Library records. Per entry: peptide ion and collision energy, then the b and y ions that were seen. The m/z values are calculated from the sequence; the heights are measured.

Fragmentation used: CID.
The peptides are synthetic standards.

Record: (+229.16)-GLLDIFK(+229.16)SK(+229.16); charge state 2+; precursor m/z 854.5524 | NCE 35
287.19 80 b1
376.28 130 y1
400.28 160 b2
463.31 160 y2
484.32 40 y4²⁺
513.36 130 b3
540.86 619 y5²⁺
598.38 90 y6²⁺
623.40 80 b7²⁺
628.39 999 b4
654.92 70 y7²⁺
666.92 70 b8²⁺
711.46 60 y8²⁺
741.47 200 b5
820.57 190 y3
888.54 110 b6
967.63 320 y4
1080.72 799 y5
1195.75 250 y6
1245.80 140 b7
1308.83 120 y7
1332.83 60 b8
1421.91 40 y8

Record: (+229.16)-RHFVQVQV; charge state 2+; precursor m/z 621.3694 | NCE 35
246.14 40 y2
345.21 30 y3
385.24 50 b4²⁺
386.27 60 b1
449.27 539 b5²⁺
473.27 30 y4
498.80 460 b6²⁺
523.33 30 b2
562.83 949 b7²⁺
572.34 999 y5
670.40 50 b3
769.47 130 b4
856.47 50 y7
897.53 100 b5
996.59 150 b6

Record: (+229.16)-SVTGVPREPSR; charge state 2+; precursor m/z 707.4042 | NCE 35
317.20 166 b1
359.20 866 y3
416.27 133 b2
463.78 100 b7²⁺
488.25 133 y4
499.77 67 y9²⁺
517.32 133 b3
528.31 166 b8²⁺
549.31 100 y10²⁺
574.34 266 b4
576.83 67 b9²⁺
620.35 533 b10²⁺
644.35 300 y5
673.41 799 b5
741.40 333 y6
770.46 67 b6
840.47 67 y7
897.49 100 y8
926.56 166 b7
998.54 100 y9
1055.60 999 b8
1097.61 33 y10
1152.66 33 b9
1239.69 200 b10

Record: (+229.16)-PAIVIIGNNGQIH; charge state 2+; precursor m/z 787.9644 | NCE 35
269.16 140 y2
327.22 30 b1
370.18 50 y7²⁺
397.22 30 y3
398.26 210 b2
454.24 150 y4
483.26 90 y9²⁺
511.34 430 b3
532.80 40 y10²⁺
568.28 110 y5
610.41 619 b4
624.86 20 y12²⁺
682.33 70 y6
723.50 999 b5
739.35 460 y7
836.58 999 b6
852.43 280 y8
893.60 220 b7
965.52 230 y9
1007.65 160 b8
1064.58 240 y10
1121.69 130 b9
1177.67 70 y11
1178.71 150 b10
1248.71 30 y12
1306.77 500 b11
1419.85 899 b12

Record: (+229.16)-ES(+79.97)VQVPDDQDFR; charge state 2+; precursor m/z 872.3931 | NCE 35
322.19 470 y2
359.21 140 b1
437.21 20 y3
446.69 30 y7²⁺
496.23 20 y8²⁺
526.21 90 b2
560.26 20 y9²⁺
565.27 380 y4
625.28 40 b3
680.30 480 y5
693.29 20 y11²⁺
753.34 310 b4
795.33 100 y6
852.41 809 b5
892.38 999 y7
949.46 30 b6
991.45 240 y8
1064.49 290 b7
1119.51 140 y9
1179.51 250 b8
1218.57 230 y10
1307.57 40 b9
1385.57 40 y11
1422.60 260 b10
1569.67 40 b11

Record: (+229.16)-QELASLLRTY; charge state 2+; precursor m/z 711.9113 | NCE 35
283.13 60 y2
358.23 140 b1
439.23 40 y3
487.27 210 b2
552.31 40 y4
570.85 999 b8²⁺
600.36 210 b3
621.37 919 b9²⁺
665.40 30 y5
671.39 170 b4
752.43 80 y6
758.42 100 b5
823.47 110 y7
871.51 160 b6
936.55 240 y8
984.59 150 b7
1065.59 190 y9
1140.69 20 b8

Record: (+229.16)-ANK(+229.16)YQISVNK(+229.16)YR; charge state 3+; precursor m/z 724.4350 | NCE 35
301.21 111 b1
338.18 74 y2
386.76 111 b3²⁺
405.25 37 y4²⁺
415.25 74 b2
454.78 222 y5²⁺
468.29 185 b4²⁺
498.30 37 y6²⁺
532.32 888 b5²⁺
554.84 74 y7²⁺
588.86 407 b6²⁺
618.87 148 y8²⁺
632.38 296 b7²⁺
681.91 148 b8²⁺
695.44 74 y3
700.40 148 y9²⁺
738.93 111 b9²⁺
772.51 74 b3
809.48 185 y4
879.03 148 y10²⁺
908.55 222 y5
917.56 296 b10²⁺
935.57 407 b4
995.58 518 y6
999.09 999 b11²⁺
1063.63 111 b5
1108.67 222 y7
1176.71 74 b6
1236.73 111 y8
1399.79 74 y9

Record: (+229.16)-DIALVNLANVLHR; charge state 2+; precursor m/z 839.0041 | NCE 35
312.18 59 y2
345.20 793 b1
425.26 147 y3
458.28 617 b2
524.33 118 y4
529.32 852 b3
574.85 59 y10²⁺
638.37 206 y5
642.40 911 b4
666.91 59 y12²⁺
709.41 411 y6
741.47 764 b5
751.95 147 b12²⁺
822.49 264 y7
855.51 294 b6
936.54 999 y8
968.60 294 b7
1035.61 852 y9
1039.63 235 b8
1148.69 529 y10
1153.68 176 b9
1219.73 793 y11
1252.75 294 b10
1332.81 500 y12
1365.83 264 b11
1502.89 323 b12

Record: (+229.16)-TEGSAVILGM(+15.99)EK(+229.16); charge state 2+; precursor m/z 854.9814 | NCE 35
376.28 20 y1
460.26 20 b2
675.35 20 b5
709.38 20 y4
774.42 40 b6
822.46 999 y5
887.50 30 b7
935.54 20 y6
1000.59 40 b8
1249.70 20 y10

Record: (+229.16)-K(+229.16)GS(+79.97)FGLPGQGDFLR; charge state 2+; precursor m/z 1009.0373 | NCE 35
435.27 470 y3
445.23 10 y8²⁺
501.77 20 y9²⁺
550.30 40 y4
587.43 130 b1
607.32 50 y5
613.34 10 b7²⁺
644.45 90 b2
687.32 30 y12²⁺
705.88 30 b9²⁺
715.83 40 y13²⁺
734.39 20 b10²⁺
735.38 50 y6
791.91 40 b11²⁺
792.40 80 y7
811.45 20 b3
865.44 60 b12²⁺
889.45 999 y8
921.98 120 b13²⁺
958.52 60 b4
1002.54 10 y9
1015.54 30 b5
1059.56 90 y10
1128.62 589 b6
1206.63 240 y11
1282.70 30 b8
1373.62 20 y12
1410.75 40 b9
1430.65 40 y13
1467.78 20 b10
1582.80 180 b11
1729.87 10 b12
1842.96 50 b13

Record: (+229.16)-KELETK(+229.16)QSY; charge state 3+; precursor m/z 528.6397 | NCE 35
182.08 75 y1
269.11 170 y2
300.70 19 b3²⁺
365.22 57 b4²⁺
397.17 245 y3
415.74 94 b5²⁺
428.24 170 y5²⁺
487.31 94 b2
492.76 75 y6²⁺
549.31 38 y7²⁺
594.37 999 b6²⁺
600.39 94 b3
658.40 735 b7²⁺
701.92 245 b8²⁺
729.43 94 b4
754.43 38 y4
855.48 57 y5

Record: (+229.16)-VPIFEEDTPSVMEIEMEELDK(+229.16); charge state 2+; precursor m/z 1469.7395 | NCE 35
426.29 10 b2
491.30 70 y2
539.38 100 b3
604.39 100 y3
686.44 100 b4
733.43 140 y4
815.49 200 b5
862.47 100 y5
889.94 20 y13²⁺
944.53 140 b6
993.51 210 y6
997.98 30 y15²⁺
1059.56 999 b7
1062.50 10 y16²⁺
1122.56 220 y7
1160.60 370 b8
1200.56 30 y18²⁺
1235.64 230 y8
1257.66 20 b9
1305.62 100 y20²⁺
1344.69 70 b10
1364.68 190 y9
1443.76 90 b11
1495.72 300 y10
1574.80 90 b12
1594.79 60 y11
1681.82 90 y12
1703.84 90 b13
1778.88 789 y13
1816.92 50 b14
1879.92 599 y14
1945.97 50 b15
1994.95 90 y15